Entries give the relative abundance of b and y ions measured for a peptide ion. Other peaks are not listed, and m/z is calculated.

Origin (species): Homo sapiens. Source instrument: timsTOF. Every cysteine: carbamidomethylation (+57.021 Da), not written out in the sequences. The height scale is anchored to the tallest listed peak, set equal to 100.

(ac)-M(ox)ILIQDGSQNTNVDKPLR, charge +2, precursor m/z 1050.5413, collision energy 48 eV
mz=385.256; intensity=50; id=y3
mz=513.351; intensity=58; id=y4
mz=628.378; intensity=61; id=y5
mz=841.489; intensity=81; id=y7
mz=1056.580; intensity=77; id=y9
mz=1684.861; intensity=100; id=y15

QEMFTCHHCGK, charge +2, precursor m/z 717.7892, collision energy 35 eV
mz=258.108; intensity=52; id=b2
mz=364.165; intensity=37; id=y3
mz=389.149; intensity=62; id=b3
mz=501.224; intensity=25; id=y4
mz=637.265; intensity=54; id=b5
mz=638.283; intensity=100; id=y5
mz=798.313; intensity=26; id=y6
mz=899.361; intensity=17; id=y7
mz=1046.429; intensity=52; id=y8
mz=1071.413; intensity=61; id=b8
mz=1231.444; intensity=8; id=b9

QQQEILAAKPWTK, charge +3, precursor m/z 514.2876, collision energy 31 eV
mz=248.160; intensity=57; id=y2
mz=257.124; intensity=51; id=b2
mz=385.183; intensity=47; id=b3
mz=401.235; intensity=49; id=y7²⁺
mz=457.777; intensity=65; id=y8²⁺
mz=514.226; intensity=53; id=b4
mz=531.293; intensity=100; id=y4
mz=627.310; intensity=18; id=b5
mz=659.388; intensity=40; id=y5
mz=730.425; intensity=82; id=y6
mz=740.394; intensity=46; id=b6
mz=801.462; intensity=35; id=y7
mz=914.546; intensity=11; id=y8
mz=1027.630; intensity=6; id=y9

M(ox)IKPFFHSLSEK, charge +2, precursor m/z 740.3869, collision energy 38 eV
mz=261.127; intensity=31; id=b2
mz=276.155; intensity=21; id=y2
mz=363.187; intensity=43; id=y3
mz=389.222; intensity=30; id=b3
mz=476.271; intensity=53; id=y4
mz=486.274; intensity=37; id=b4
mz=563.304; intensity=63; id=y5
mz=700.362; intensity=100; id=y6
mz=780.411; intensity=51; id=b6
mz=847.431; intensity=37; id=y7
mz=917.470; intensity=19; id=b7
mz=994.499; intensity=53; id=y8
mz=1004.502; intensity=29; id=b8
mz=1091.552; intensity=100; id=y9
mz=1117.586; intensity=24; id=b9
mz=1204.618; intensity=6; id=b10
mz=1219.647; intensity=6; id=y10

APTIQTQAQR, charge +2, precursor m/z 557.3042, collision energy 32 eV
mz=270.145; intensity=37; id=b3
mz=374.215; intensity=30; id=y3
mz=502.273; intensity=14; id=y4
mz=511.287; intensity=29; id=b5
mz=603.321; intensity=89; id=y5
mz=731.379; intensity=100; id=y6
mz=811.431; intensity=20; id=b8
mz=844.464; intensity=14; id=y7
mz=945.511; intensity=62; id=y8
mz=1042.564; intensity=35; id=y9

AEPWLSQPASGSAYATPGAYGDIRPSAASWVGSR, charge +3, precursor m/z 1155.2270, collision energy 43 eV
mz=484.219; intensity=20; id=b4
mz=597.303; intensity=66; id=b5
mz=643.852; intensity=100; id=y12²⁺
mz=684.335; intensity=47; id=b6
mz=811.408; intensity=73; id=y15²⁺
mz=812.394; intensity=73; id=b7
mz=923.963; intensity=83; id=y18²⁺
mz=974.487; intensity=85; id=y19²⁺
mz=980.484; intensity=72; id=b9
mz=1091.537; intensity=64; id=y21²⁺
mz=1326.644; intensity=58; id=y27²⁺

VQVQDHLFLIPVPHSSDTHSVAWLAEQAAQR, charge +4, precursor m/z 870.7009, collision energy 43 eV
mz=354.177; intensity=89; id=b6²⁺
mz=410.719; intensity=46; id=b7²⁺
mz=484.253; intensity=68; id=b8²⁺
mz=540.795; intensity=77; id=b9²⁺
mz=573.310; intensity=72; id=y5
mz=702.353; intensity=83; id=y6
mz=773.390; intensity=82; id=y7
mz=820.431; intensity=10; id=b7
mz=886.474; intensity=75; id=y8
mz=928.948; intensity=55; id=y17²⁺
mz=956.999; intensity=98; id=b17²⁺
mz=967.500; intensity=57; id=b8
mz=1046.004; intensity=25; id=y19²⁺
mz=1072.553; intensity=100; id=y9
mz=1080.584; intensity=14; id=b9
mz=1095.538; intensity=62; id=y20²⁺

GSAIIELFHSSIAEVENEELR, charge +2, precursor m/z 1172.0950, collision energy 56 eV
mz=417.246; intensity=83; id=y3
mz=571.309; intensity=100; id=b6
mz=684.393; intensity=33; id=b7
mz=789.374; intensity=48; id=y6
mz=968.520; intensity=75; id=b9
mz=1088.522; intensity=94; id=y9
mz=1201.606; intensity=42; id=y10
mz=1375.670; intensity=100; id=y12
mz=1512.729; intensity=16; id=y13

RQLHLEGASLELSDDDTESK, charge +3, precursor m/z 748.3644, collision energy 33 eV
mz=268.159; intensity=60; id=b4²⁺
mz=285.167; intensity=56; id=b2
mz=324.701; intensity=31; id=b5²⁺
mz=363.187; intensity=28; id=y3
mz=389.222; intensity=83; id=b6²⁺
mz=398.251; intensity=33; id=b3
mz=417.733; intensity=64; id=b7²⁺
mz=453.251; intensity=49; id=b8²⁺
mz=464.235; intensity=53; id=y4
mz=496.767; intensity=100; id=b9²⁺
mz=505.220; intensity=54; id=y9²⁺
mz=535.310; intensity=6; id=b4
mz=553.309; intensity=89; id=b10²⁺
mz=569.741; intensity=8; id=y10²⁺
mz=579.262; intensity=29; id=y5
mz=617.831; intensity=67; id=b11²⁺
mz=674.373; intensity=56; id=b12²⁺
mz=694.289; intensity=21; id=y6
mz=717.889; intensity=53; id=b13²⁺
mz=777.437; intensity=43; id=b6
mz=809.316; intensity=13; id=y7
mz=896.348; intensity=41; id=y8
mz=979.963; intensity=33; id=y18²⁺
mz=1009.432; intensity=22; id=y9
mz=1138.475; intensity=46; id=y10
mz=1234.654; intensity=42; id=b11
mz=1251.559; intensity=8; id=y11

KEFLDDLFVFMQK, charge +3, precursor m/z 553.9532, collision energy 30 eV
mz=258.145; intensity=52; id=b2
mz=405.213; intensity=44; id=b3
mz=406.212; intensity=100; id=y3
mz=518.297; intensity=50; id=b4
mz=553.280; intensity=85; id=y4
mz=554.290; intensity=65; id=b9²⁺
mz=633.324; intensity=54; id=b5
mz=652.349; intensity=76; id=y5
mz=748.351; intensity=100; id=b6
mz=799.417; intensity=55; id=y6
mz=861.435; intensity=62; id=b7
mz=1008.504; intensity=62; id=b8
mz=1107.572; intensity=25; id=b9

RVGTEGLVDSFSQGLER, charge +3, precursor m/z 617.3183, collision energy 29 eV
mz=345.182; intensity=35; id=y6²⁺
mz=357.201; intensity=57; id=b7²⁺
mz=464.248; intensity=44; id=b9²⁺
mz=474.267; intensity=30; id=y4
mz=600.310; intensity=100; id=b6
mz=602.326; intensity=34; id=y5
mz=654.333; intensity=16; id=y12²⁺
mz=689.358; intensity=84; id=y6
mz=713.394; intensity=43; id=b7
mz=812.462; intensity=23; id=b8
mz=836.426; intensity=35; id=y7
mz=923.458; intensity=22; id=y8
mz=927.489; intensity=26; id=b9
mz=1014.521; intensity=33; id=b10
mz=1038.485; intensity=54; id=y9

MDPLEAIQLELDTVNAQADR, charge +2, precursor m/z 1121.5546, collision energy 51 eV
mz=344.127; intensity=47; id=b3
mz=361.183; intensity=69; id=y3
mz=489.242; intensity=70; id=y4
mz=560.279; intensity=68; id=y5
mz=586.254; intensity=72; id=b5
mz=657.291; intensity=40; id=b6
mz=674.322; intensity=66; id=y6
mz=770.375; intensity=100; id=b7
mz=773.390; intensity=97; id=y7
mz=874.438; intensity=59; id=y8
mz=898.434; intensity=55; id=b8
mz=989.465; intensity=36; id=y9
mz=1011.518; intensity=34; id=b9
mz=1102.549; intensity=55; id=y10
mz=1231.591; intensity=23; id=y11
mz=1344.675; intensity=70; id=y12
mz=1368.672; intensity=58; id=b12
mz=1472.734; intensity=9; id=y13

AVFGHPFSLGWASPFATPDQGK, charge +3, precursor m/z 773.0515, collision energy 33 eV
mz=332.193; intensity=68; id=y3
mz=480.743; intensity=99; id=y9²⁺
mz=512.262; intensity=38; id=b5
mz=544.273; intensity=77; id=y5
mz=635.822; intensity=76; id=b12²⁺
mz=645.320; intensity=100; id=y6
mz=679.338; intensity=9; id=b13²⁺
mz=716.357; intensity=20; id=y7
mz=727.864; intensity=60; id=b14²⁺
mz=756.383; intensity=65; id=b7
mz=801.399; intensity=48; id=b15²⁺
mz=843.415; intensity=67; id=b8
mz=863.426; intensity=56; id=y8
mz=960.479; intensity=34; id=y9
mz=1013.520; intensity=67; id=b10
mz=1047.510; intensity=44; id=y10
mz=1118.548; intensity=18; id=y11
mz=1270.637; intensity=19; id=b12
mz=1357.669; intensity=64; id=b13

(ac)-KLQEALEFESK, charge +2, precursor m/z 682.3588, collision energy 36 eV
mz=510.256; intensity=44; id=y4
mz=612.335; intensity=53; id=b5
mz=639.298; intensity=100; id=y5
mz=725.419; intensity=54; id=b6
mz=752.383; intensity=70; id=y6
mz=854.462; intensity=84; id=b7
mz=1130.573; intensity=54; id=b9